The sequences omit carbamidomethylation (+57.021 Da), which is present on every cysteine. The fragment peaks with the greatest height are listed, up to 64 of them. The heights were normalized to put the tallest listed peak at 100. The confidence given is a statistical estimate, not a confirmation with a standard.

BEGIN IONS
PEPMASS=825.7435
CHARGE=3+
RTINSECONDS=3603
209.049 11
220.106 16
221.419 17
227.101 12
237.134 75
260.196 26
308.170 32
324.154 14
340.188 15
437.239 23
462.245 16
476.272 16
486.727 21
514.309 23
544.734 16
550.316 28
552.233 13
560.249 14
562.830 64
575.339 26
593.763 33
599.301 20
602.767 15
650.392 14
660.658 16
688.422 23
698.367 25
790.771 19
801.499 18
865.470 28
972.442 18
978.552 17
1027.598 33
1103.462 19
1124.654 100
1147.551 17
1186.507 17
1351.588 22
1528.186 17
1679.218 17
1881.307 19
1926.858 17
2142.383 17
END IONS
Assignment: VHAGPHVCGGMTM(+15.99)PPEIIVSEIK
Posterior probability: 80%
Other contenders: VHAGPHVCGGM(+15.99)TMPPEIIVSEIK 15%
Source protein: Pyruvate:ferredoxin oxidoreductase alpha subunit (porA, A0A0K2G8Q9)
Precursor neutral mass: 2474.209 Da
Interpreted peaks (top candidate): 227.10 [internal-PE], 237.13 [b2], 260.20 [y2], 308.17 [b3], 324.15 [internal-PPE], 340.19 [internal-PEI], 437.24 [internal-PPEI], 462.25 [b5], 476.27 [y4], 486.73 [b10(2+)], 514.31 [y9(2+)], 562.83 [y10(2+)], 575.34 [y5], 593.76 [b12-18(2+)], 599.30 [b6], 602.77 [b12(2+)], 688.42 [y6], 698.37 [b7], 801.50 [y7], 972.44 [b10], 1027.60 [y9], 1124.65 [y10], 1186.51 [b12-18]

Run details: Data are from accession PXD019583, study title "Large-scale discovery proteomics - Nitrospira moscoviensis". The sample comes from Nitrospira moscoviensis. Conditions of this sample: run type: fraction series; strain: M-1; genome: NZ_CP011801.1; material: cells; medium: NOB mineral salts medium with nitrite; setting: membrane bioreactor, steady state; extract: soluble protein fraction, high pH reversed-phase fractionated; fraction: high pH fraction 6. Peptides were produced with trypsin as the protease. The instrument was Q Exactive.